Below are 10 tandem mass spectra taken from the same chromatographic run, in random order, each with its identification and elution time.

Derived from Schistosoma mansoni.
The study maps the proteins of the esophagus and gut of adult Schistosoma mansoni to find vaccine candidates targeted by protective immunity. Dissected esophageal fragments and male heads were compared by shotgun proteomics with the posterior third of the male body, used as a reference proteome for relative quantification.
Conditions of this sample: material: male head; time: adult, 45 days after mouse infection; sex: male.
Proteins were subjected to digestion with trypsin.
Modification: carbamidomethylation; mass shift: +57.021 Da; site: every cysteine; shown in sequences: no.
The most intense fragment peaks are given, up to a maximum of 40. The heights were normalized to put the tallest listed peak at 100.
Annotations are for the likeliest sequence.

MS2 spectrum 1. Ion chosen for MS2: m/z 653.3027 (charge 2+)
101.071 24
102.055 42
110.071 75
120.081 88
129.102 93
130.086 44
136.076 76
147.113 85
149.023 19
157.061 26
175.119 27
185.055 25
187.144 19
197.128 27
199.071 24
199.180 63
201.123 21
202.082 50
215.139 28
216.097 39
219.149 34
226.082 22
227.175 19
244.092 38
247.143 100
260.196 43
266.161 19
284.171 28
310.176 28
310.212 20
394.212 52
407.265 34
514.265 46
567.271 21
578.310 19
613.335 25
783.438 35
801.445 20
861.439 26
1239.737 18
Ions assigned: y1+ +K at 147.113, y2+ +H at 284.171, y4+ +FF at 578.310, y6+ +PW at 861.439, b2+ +SN at 202.082, y1-H2O+ at 129.102, y1-NH3+ at 130.086, y2-H2O+ at 266.161, b2-NH3+ at 185.055, immonium E at 102.055, immonium H at 110.071, immonium F at 120.081
Leading candidate: SNENPWFFHK
Reliability: 99%
Not ruled out: -
Recorded at 72.6 min

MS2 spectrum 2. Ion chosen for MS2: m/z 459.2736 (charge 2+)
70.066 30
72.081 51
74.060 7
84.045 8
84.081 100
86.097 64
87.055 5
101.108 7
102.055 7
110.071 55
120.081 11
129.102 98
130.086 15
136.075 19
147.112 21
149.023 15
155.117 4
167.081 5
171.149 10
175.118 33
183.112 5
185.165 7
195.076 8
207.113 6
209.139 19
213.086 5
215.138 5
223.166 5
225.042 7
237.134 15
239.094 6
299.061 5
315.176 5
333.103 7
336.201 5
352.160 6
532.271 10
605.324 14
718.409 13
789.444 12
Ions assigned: y1+ +R at 175.118, y5+ at 605.324, y6+ +I at 718.409, y7+ +A at 789.444, b2-NH3+ at 183.112, a1+ at 101.108, immonium T at 74.060, immonium K-NH3 at 84.081, immonium L/I at 86.097
Leading candidate: KAITLTDR
Reliability: 99%
Not ruled out: -
Recorded at 18.4 min

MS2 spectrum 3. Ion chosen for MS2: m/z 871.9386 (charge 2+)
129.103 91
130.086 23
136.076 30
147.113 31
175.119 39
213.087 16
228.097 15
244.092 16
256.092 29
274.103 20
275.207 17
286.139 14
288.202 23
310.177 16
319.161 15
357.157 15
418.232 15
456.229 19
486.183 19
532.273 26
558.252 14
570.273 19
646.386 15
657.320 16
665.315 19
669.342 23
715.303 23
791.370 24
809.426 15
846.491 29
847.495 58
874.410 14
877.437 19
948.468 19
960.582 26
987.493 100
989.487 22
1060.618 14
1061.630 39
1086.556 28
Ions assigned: y1+ +K at 147.113, y3+ +GD at 319.161, y4+ +V at 418.232, y5+ +N at 532.273, y7+ +CV at 791.370, y9+ +PV at 987.493, y10+ +V at 1086.556, b2+ +NE at 244.092, b5+ +KGE at 558.252, b6+ +V at 657.320, y1-H2O+ at 129.103, y1-NH3+ at 130.086, internal GEV at 286.139, internal PVC at 357.157, internal VPVC at 456.229, internal PVCVN at 570.273, internal PVCVNV at 669.342
Leading candidate: NEKGEVVPVCVNVGDK
Reliability: 99%
Not ruled out: -
Recorded at 60.4 min

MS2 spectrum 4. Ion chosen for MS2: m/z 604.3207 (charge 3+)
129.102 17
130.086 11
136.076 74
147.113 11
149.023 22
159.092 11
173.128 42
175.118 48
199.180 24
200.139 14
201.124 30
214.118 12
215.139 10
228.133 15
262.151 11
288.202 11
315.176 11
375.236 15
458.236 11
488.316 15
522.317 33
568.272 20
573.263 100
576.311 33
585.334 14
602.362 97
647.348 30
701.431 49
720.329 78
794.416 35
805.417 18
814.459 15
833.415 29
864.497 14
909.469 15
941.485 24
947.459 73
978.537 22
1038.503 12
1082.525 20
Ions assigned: y1+ +R at 175.118, y2+ +S at 262.151, y3+ +I at 375.236, y4+ +L at 488.316, y5+ +N at 602.362, y6+ +V at 701.431, y7+ +Y at 864.497, y8+ +N at 978.537, b4+ at 458.236, b5+ +D at 573.263, b6+ +F at 720.329, b7+ +L at 833.415, b8+ +N at 947.459, y5-NH3+ at 585.334, a7+ at 805.417, internal IS-CO at 173.128, internal LN-CO at 200.139, internal IS at 201.124, internal VN at 214.118, internal LN at 228.133, immonium Y at 136.076
Leading candidate: SRVDDFLNYVNLISR
Reliability: 99%
Not ruled out: -
Recorded at 169.0 min

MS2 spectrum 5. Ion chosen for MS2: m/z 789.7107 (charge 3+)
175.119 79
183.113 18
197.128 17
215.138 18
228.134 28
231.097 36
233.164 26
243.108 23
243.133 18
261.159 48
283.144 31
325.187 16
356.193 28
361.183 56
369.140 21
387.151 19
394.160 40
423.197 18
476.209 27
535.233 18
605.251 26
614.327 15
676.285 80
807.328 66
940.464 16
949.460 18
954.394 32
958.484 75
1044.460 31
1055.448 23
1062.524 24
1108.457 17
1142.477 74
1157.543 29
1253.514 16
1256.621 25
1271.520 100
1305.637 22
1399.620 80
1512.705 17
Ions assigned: y1+ +R at 175.119, y3+ +AD at 361.183, y4+ +D at 476.209, y5+ +E at 605.251, y6+ +A at 676.285, y7+ +M at 807.328, y8+ +F at 954.394, y9+ +T at 1055.448, y10+ +S at 1142.477, y11+ +E at 1271.520, y12+ +K at 1399.620, y13+ +L at 1512.705, b2+ +IN at 228.134, b3+ +Q at 356.193, y11-H2O+ at 1253.514, internal LE-CO at 215.138, internal NQ at 243.108, internal LE at 243.133, internal EEQ-H2O at 369.140, internal EEQ at 387.151
Leading candidate: INQLEEQLKESTFMAEDADR
Reliability: 99%
Not ruled out: -
Recorded at 122.7 min

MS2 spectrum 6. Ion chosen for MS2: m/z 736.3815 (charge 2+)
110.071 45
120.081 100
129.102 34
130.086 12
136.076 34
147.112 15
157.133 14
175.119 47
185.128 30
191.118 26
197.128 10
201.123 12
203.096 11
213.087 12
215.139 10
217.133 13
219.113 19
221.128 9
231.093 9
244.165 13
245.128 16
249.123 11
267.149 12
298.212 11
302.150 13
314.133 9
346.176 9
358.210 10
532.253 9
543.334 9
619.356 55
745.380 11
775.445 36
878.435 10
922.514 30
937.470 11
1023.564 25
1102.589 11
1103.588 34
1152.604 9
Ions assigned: y1+ +R at 175.119, y5+ at 619.356, y7+ +GV at 775.445, y8+ +F at 922.514, y9+ +T at 1023.564, y10+ +E at 1152.604, b2+ +AF at 219.113, y3-NH3+ at 358.210, b3-H2O+ at 302.150, a2+ at 191.118, internal VP at 197.128, internal TV at 201.123, internal PF-CO at 217.133, internal FT-CO at 221.128, internal PF at 245.128, internal FT at 249.123, internal PFT at 346.176, immonium F at 120.081
Leading candidate: AFTETFGVPFTVR
Reliability: 99%
Not ruled out: -
Recorded at 141.9 min

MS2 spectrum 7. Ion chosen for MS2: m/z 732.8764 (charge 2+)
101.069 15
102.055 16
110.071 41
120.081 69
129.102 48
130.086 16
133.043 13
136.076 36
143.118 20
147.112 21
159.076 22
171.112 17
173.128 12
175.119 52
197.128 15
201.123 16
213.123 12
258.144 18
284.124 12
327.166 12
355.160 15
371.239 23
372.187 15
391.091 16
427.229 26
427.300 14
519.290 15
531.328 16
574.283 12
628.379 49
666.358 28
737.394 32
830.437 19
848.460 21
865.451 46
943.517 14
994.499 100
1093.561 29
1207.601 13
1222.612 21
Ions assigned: y1+ +R at 175.119, y5+ at 519.290, y6+ +F at 666.358, y7+ +A at 737.394, y8+ +Q at 865.451, y9+ +E at 994.499, y10+ +V at 1093.561, y11+ +N at 1207.601, b2+ +TG at 159.076, b3+ +V at 258.144, b4+ +N at 372.187, b4-NH3+ at 355.160, immonium Q at 101.069, immonium E at 102.055, immonium F at 120.081
Leading candidate: TGVNVEQAFATTAR
Reliability: 99%
Not ruled out: -
Recorded at 85.9 min

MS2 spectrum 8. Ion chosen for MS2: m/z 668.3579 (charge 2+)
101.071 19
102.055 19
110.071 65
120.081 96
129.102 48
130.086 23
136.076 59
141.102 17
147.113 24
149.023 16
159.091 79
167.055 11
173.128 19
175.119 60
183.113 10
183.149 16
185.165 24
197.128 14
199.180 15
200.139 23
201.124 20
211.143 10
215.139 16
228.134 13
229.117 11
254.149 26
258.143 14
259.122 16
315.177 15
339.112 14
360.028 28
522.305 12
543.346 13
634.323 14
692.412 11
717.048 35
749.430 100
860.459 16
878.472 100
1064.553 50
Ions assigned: y1+ +R at 175.119, y4+ +FSL at 522.305, y6+ +GL at 692.412, y7+ +G at 749.430, y8+ +E at 878.472, y9+ +W at 1064.553, y8-H2O+ at 860.459, b3-H2O+ at 254.149, internal SL-CO at 173.128, internal SL-H2O at 183.113, internal TL-H2O at 197.128, internal SL at 201.124, internal TL at 215.139, internal GGL at 228.134, immonium E at 102.055, immonium F at 120.081, immonium W at 159.091
Leading candidate: GTLWEGGLFSLR
Reliability: 99%
Not ruled out: -
Recorded at 157.4 min

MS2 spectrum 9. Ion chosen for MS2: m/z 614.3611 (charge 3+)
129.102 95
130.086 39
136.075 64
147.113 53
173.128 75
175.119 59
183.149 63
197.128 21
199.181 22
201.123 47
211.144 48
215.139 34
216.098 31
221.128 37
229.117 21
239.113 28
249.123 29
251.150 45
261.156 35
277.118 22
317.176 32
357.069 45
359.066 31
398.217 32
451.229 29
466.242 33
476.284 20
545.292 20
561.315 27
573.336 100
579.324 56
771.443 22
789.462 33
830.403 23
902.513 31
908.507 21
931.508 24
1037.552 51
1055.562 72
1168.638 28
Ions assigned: y1+ +K at 147.113, y2+ +N at 261.156, b2+ +HT at 239.113, b5+ +GGI at 466.242, b6+ +I at 579.324, b8+ +PL at 789.462, b10+ +HE at 1055.562, b11+ +L at 1168.638, y1-H2O+ at 129.102, y1-NH3+ at 130.086, b6-H2O+ at 561.315, b8-H2O+ at 771.443, b9-H2O+ at 908.507, b10-H2O+ at 1037.552, internal TGG at 216.098
Leading candidate: HTGGIIPLHELVSLLNK
Reliability: 99%
Not ruled out: -
Recorded at 149.1 min

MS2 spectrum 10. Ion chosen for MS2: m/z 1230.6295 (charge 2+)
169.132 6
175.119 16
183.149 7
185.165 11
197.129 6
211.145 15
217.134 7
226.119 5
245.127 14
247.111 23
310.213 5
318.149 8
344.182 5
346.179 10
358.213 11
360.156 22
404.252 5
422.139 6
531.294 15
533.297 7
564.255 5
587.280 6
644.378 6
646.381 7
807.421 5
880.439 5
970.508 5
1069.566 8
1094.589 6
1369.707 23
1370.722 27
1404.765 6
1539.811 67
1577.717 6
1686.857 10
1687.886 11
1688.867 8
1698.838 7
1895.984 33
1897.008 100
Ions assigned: y1+ +R at 175.119, y5+ at 531.294, y6+ +L at 644.378, y7+ +Y at 807.421, y8+ +Y at 970.508, y9+ +V at 1069.566, y12+ +AQT at 1369.707, y14+ +GI at 1539.811, y15+ +F at 1686.857, y17+ +PL at 1897.008, b2+ +VM(+15.99) at 247.111, b3+ +V at 346.179, b5+ +M(+15.99)A at 564.255, internal PL-CO at 183.149, internal PL at 211.145, internal VM(+15.99)A at 318.149, internal PLF at 358.213, y12+ M+1 at 1370.722
Leading candidate: VM(+15.99)VM(+15.99)APLFGIAQTVYYLGVAER
Reliability: 90%
Not ruled out: -
Recorded at 202.5 min